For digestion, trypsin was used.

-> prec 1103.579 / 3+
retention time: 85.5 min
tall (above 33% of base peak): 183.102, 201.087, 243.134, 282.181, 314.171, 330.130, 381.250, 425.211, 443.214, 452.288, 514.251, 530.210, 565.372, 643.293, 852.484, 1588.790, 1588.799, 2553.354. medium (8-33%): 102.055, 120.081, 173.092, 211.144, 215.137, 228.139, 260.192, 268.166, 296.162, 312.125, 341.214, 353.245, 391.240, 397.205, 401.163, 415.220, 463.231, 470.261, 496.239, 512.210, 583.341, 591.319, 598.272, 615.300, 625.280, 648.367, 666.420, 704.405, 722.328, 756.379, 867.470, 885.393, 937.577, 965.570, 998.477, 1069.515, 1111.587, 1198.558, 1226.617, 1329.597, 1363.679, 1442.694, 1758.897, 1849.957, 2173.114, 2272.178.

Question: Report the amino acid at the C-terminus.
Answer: K, that is, lysine.

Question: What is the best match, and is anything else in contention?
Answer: EAIEAEIPLAVAITEGIPQHDMLYIAEMLK
Certainty: 0.99

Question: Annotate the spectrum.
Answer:
ion	m/z
y(3)	391.240
y(5)	591.319
y(5)++	296.162
y(6)	704.405
y(7)	867.470
y(9)	1111.587
y(10)	1226.617
y(11)	1363.679
y(13)	1588.790
y(15)	1758.897
y(19)	2173.114
y(20)	2272.178
y(23)	2553.354
b(2)	201.087
b(3)	314.171
b(4)	443.214
b(5)	514.251
b(6)	643.293
b(7)	756.379
b(5)-H2O	496.239
b(6)-H2O	625.280
a(1)	102.055
a(2)	173.092
a(4)	415.220
a(6)	615.300
int IP	211.144
int IE	243.134
int GIP	268.166
int PLA	282.181
int EAE	330.130
int PLAV	381.250
int PLAVA	452.288
int PLAVAI	565.372
int PQHDML	722.328

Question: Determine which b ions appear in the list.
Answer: b2, b3, b4, b5, b6 and b7.

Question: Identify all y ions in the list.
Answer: y3, y5, y6, y7, y9, y10, y11, y13, y15, y19, y20 and y23.